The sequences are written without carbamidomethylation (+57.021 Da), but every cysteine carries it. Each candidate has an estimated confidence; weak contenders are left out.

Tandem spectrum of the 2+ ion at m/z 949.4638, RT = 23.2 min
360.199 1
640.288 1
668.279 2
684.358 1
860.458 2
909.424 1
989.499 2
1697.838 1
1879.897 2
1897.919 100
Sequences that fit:
1. AEAMQHQIESTQAIGQR (prob. 90%)
Chemical formula: C77H128N26O28S; Calculated monoisotopic mass: 1896.9112 Da; Intensity explained: 98%; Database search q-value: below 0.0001; Protein's organism: Caulobacter vibrioides; Precursor neutral mass: 1896.913 Da; Stretches of unproven order: A1-E2, A3-Q5, Q7-I8, S10-I14, G15-R17
Peak annotations: 360.199 y3 +GQR, 860.458 y8, 989.499 y9 +E, 684.358 y12++ +HQI, 1697.838 y15 +AMQ, 668.279 b6, 909.424 b8 +QI, 640.288 a6, 1897.919 p

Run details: The sample was taken from Caulobacter vibrioides NA1000. Conditions of this sample: strain: NA1000; material: whole cells. Proteolysis: trypsin. The spectra were recorded on timsTOF Pro.